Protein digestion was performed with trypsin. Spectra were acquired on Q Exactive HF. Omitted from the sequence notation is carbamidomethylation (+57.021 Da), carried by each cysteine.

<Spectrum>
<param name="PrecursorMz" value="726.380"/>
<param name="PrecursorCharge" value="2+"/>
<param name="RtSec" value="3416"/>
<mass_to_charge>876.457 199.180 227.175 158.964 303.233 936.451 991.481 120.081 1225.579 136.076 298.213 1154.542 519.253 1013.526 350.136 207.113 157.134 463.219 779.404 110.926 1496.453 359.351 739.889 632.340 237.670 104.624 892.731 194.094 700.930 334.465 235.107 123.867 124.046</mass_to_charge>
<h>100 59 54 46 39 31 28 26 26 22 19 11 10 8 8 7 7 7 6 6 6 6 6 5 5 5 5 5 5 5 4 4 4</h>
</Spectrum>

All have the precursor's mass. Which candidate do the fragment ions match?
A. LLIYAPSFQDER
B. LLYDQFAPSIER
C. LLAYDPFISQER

LLAYDPFISQER, choice C.

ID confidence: 99%
Fragment annotation: y7 876.457; a2 199.180; b2 227.175; y8 991.481; Imm-F 120.081; y10 1225.579; Imm-Y 136.076; b3 298.213; y9 1154.542; y4 519.253; int. AYD 350.136; int. AY-CO 207.113; int. LAYD 463.219; y6 779.404; y5 632.340; int. AY 235.107